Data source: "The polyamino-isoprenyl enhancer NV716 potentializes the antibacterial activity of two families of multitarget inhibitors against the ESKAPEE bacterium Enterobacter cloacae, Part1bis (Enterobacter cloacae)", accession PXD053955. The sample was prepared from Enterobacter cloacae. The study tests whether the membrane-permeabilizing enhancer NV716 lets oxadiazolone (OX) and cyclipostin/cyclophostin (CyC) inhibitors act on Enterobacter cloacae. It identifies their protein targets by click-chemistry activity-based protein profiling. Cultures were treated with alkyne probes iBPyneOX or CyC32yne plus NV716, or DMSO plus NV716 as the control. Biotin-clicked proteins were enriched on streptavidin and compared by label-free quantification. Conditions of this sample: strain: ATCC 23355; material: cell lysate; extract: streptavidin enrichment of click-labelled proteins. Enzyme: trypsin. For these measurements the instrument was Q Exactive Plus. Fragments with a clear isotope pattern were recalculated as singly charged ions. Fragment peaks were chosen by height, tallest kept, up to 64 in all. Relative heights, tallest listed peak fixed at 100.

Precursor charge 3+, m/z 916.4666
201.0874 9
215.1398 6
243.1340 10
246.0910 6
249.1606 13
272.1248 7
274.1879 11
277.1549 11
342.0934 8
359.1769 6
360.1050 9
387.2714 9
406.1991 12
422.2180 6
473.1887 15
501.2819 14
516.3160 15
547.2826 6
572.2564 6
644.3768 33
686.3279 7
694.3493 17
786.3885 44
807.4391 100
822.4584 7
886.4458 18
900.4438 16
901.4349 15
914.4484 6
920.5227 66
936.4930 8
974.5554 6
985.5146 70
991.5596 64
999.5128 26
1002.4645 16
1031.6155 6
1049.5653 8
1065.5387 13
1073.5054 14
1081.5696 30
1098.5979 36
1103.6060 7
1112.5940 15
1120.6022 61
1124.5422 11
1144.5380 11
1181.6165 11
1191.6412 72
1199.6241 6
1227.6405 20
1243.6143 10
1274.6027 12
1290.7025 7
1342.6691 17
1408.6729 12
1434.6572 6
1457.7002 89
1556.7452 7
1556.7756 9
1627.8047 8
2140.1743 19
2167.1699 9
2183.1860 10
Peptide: YGLSAGHSLVIEDDVAEALYQELVR (98%)
Theoretical neutral mass: 2746.3814 Da
Share of listed intensity explained: 64%
Backbone bonds with an ion: 16 of 24
Precursor neutral mass: 2746.378 Da
Order not shown by the fragments: Y1-H7, S8-L9, V24-R25
Identified fragments:
274.1879: y2 +VR
387.2714: y3 +L
516.3160: y4 +E
644.3768: y5 +Q
807.4391: y6 +Y
920.5227: y7 +L
991.5596: y8 +A
1120.6022: y9 +E
1191.6412: y10 +A
1290.7025: y11 +V
686.3279: b7
886.4458: b9 +SL
985.5146: b10 +V
1098.5979: b11 +I
1227.6405: b12 +E
1342.6691: b13 +D
1457.7002: b14 +D
1627.8047: b16 +VA
914.4484: b18(2+) +EA
201.0874: int(AE)
215.1398: int(IE-28)
243.1340: int(IE)
249.1606: int(LY-28)
272.1248: int(AEA)
277.1549: int(LY)
342.0934: int(EDD-18)
360.1050: int(EDD)
473.1887: int(IEDD)